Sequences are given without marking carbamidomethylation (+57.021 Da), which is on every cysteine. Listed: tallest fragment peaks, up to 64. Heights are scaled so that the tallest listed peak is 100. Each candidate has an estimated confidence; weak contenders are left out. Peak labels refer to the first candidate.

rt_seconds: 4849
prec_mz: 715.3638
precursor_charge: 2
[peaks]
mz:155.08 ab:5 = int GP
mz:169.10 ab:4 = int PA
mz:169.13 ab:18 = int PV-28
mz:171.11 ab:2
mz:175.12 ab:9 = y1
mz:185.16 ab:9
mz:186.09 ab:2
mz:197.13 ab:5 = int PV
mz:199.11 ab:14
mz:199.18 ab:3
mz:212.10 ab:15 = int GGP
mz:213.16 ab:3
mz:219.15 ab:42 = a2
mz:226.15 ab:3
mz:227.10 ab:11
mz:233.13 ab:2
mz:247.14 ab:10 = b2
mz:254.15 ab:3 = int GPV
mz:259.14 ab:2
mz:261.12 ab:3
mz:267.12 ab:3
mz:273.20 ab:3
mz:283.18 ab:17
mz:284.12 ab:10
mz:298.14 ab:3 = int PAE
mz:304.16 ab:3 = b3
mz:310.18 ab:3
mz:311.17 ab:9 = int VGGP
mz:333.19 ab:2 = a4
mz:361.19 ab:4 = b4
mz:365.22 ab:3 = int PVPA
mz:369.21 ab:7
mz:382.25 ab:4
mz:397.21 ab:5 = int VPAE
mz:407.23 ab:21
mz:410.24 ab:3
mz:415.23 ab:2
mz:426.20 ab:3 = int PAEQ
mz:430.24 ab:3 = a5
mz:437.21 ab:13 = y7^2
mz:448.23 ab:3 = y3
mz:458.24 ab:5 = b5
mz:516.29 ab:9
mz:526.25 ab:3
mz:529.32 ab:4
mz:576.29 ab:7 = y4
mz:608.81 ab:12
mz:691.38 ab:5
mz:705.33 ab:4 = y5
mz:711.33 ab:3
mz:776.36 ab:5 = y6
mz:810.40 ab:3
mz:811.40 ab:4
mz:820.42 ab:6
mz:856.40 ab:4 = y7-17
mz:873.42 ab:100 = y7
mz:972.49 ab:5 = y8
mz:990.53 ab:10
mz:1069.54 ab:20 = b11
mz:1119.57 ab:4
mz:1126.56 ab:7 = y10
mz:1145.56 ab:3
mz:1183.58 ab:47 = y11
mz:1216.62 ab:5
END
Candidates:
1. FVGGPVPAEQSWR [0.99]
PTMs: none | Elemental formula: C66H96N18O18 | Theoretical neutral mass: 1428.7150 Da | Share of listed intensity explained: 65% | Bond coverage: 11 of 12 | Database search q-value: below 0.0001 | Source protein: Acetyltransferase, GNAT family (SPO3247, Q5LNF8) | Organism: Ruegeria pomeroyi
Looks chimeric with: LVPEGIEGQVPYK, 2+, precursor 714.89. Ions: b2 213.16, y2 310.18, y3 407.23, y6 691.38, y7 820.42, y9 990.53, y10 1119.57, y11 1216.62

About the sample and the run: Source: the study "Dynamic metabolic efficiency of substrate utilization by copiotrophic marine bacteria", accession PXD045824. Species listed for the study: Alteromonas macleodii and Ruegeria pomeroyi DSS-3. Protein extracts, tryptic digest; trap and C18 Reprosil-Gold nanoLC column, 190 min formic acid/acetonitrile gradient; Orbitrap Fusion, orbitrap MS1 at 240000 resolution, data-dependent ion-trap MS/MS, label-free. The sample: strain: DSS-3; material: cells; medium: acetate. Enzyme: trypsin. Mass spectrometer used: Orbitrap Fusion.